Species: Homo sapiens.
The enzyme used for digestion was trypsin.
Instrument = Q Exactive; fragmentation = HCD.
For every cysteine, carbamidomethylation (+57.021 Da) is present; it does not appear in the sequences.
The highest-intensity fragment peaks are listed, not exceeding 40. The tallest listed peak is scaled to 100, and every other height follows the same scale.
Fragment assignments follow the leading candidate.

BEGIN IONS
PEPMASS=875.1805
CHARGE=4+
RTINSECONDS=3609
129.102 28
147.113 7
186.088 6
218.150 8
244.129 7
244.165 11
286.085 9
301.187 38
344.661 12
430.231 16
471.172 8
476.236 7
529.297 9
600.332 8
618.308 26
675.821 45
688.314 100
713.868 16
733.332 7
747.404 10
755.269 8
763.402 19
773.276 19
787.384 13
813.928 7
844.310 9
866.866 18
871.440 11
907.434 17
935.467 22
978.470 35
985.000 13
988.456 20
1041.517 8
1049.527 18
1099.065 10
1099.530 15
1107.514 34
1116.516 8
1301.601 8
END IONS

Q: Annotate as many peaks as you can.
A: 129.10: y1-H2O, 147.11: y1, 186.09: internal-GQ, 218.15: y2, 344.66: y6^2, 471.17: internal-PDEE, 476.24: y4, 688.31: y6, 713.87: b12^2, 763.40: b13^2, 787.38: y7, 813.93: b14^2, 871.44: b15^2, 935.47: b16^2, 985.00: b17^2, 988.46: y9, 1049.53: b18^2, 1099.07: b19^2, 1116.52: y10, 1301.60: y12

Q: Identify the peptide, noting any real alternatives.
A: LRQKQEEESLGQVTDQVEVNAQNSVPDEEAK (prob. 0.99)